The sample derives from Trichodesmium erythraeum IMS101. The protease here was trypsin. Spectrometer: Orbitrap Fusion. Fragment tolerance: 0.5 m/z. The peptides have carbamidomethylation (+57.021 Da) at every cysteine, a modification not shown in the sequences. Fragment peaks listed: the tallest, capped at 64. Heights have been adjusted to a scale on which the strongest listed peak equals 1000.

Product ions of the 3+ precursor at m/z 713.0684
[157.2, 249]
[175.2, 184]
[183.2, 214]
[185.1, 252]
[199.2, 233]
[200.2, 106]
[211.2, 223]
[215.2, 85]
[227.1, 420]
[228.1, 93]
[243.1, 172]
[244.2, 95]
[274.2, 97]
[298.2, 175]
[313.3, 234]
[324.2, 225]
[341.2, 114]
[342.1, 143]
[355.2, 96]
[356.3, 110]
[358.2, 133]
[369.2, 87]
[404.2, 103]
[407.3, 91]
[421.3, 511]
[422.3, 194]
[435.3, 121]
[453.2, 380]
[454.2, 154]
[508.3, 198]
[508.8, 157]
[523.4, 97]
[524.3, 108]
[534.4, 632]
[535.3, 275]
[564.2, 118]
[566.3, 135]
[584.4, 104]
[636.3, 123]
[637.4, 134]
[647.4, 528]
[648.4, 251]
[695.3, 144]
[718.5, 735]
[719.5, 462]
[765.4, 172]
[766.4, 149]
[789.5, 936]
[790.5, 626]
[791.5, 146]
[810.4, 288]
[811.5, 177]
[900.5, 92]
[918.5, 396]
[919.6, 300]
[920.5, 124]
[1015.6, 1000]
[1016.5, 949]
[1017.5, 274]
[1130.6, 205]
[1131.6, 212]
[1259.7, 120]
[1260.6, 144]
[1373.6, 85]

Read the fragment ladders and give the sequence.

For the precursor at m/z 713.0684 in charge state 3+, the neutral mass is 2136.183 Da.

y ladder from the C-terminus, baseline water + proton = 19.018:
y1 175.2: +156.2 = R
y2 274.2: +99.0 = V
y3 421.3: +147.1 = F
y4 534.4: +113.1 = L/I
y5 647.4: +113.0 = L/I
y6 718.5: +71.1 = A
y7 789.5: +71.0 = A
y8 918.5: +129.0 = E
y9 1015.6: +97.1 = P
y10 1130.6: +115.0 = D
y11 1259.7: +129.1 = E
From the final y ion to the full peptide (MH+): 877.5 = unidentified residues

b series, N-terminal residue first, counted from a proton (1.007):
b2 185.1: +184.1 = a gap that could be A + L/I, or P + S
b3 313.3: +128.2 = K/Q
b5 523.4: +210.1 = a gap that could be L/I + P
b6 636.3: +112.9 = L/I
b7 765.4: +129.1 = E

From b 765.4, y 1259.7 and the neutral mass: 113.1 = L/I

Putting the steps together: [gap 184.1](K/Q)[gap 210.1]LELEDPEAALLFVR. This is not a full sequence. Mass does not tell L from I, so L stands for either.

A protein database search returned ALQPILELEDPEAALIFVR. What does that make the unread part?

- AL: calculated 184.121, observed 184.1
- PI: calculated 210.137, observed 210.1
Peptide mass: 2136.183 Da (calculated).

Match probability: 99%
Labelled peaks: 1015.6 y9 | 789.5 y7 | 718.5 y6 | 534.4 y4 | 647.4 y5 | 421.3 y3 | 918.5 y8 | 535.3 y4 isotope | 185.1 b2 | 648.4 y5 isotope | 313.3 b3 | 324.2 y5++ | 211.2 y3++ | 1130.6 y10 | 508.3 y9++ | 422.3 y3 isotope | 175.2 y1 | 765.4 b7 | 636.3 b6 | 1259.7 y11 | 404.2 y3-NH3 | 523.4 b5 | 274.2 y2